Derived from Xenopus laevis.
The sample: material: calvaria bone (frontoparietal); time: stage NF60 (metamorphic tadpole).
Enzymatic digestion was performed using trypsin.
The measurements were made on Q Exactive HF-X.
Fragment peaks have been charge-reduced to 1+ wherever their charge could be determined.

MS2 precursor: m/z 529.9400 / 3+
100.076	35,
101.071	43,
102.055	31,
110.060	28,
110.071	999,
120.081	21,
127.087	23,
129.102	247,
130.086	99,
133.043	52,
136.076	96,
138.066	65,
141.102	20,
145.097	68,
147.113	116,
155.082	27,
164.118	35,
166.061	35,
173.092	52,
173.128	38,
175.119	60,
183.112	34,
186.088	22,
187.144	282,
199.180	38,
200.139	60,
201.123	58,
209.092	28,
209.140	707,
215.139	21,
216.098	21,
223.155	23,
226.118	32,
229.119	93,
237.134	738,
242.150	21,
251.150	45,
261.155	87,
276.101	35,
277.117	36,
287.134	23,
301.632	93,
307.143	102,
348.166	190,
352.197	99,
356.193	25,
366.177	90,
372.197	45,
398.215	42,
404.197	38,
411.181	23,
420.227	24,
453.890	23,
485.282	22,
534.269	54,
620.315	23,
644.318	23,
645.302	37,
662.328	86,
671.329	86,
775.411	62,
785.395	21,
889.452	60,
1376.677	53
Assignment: TLHVESLHC[Carbamidomethyl]LHNK
Confidence: 99%
PTMs: carbamidomethylation on C9; Elemental formula: C68H110N22O20S; Theoretical neutral mass: 1586.7987 Da; Mass error: -0.4 ppm; Bond coverage: 6 of 12; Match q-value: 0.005; Stretches of unproven order: T1-L2, V4-H8, C9-L10
Ions assigned:
102.055,imm E
110.071,imm H
129.102,y1-H2O
130.086,y1-NH3
133.043,imm C(cam)
147.113,y1
187.144,a2
215.139,b2
261.155,y2
348.166,int HVE-H2O
352.197,b3
366.177,int HVE
398.215,y3
411.181,int LHC[Carbamidomethyl]
671.329,y5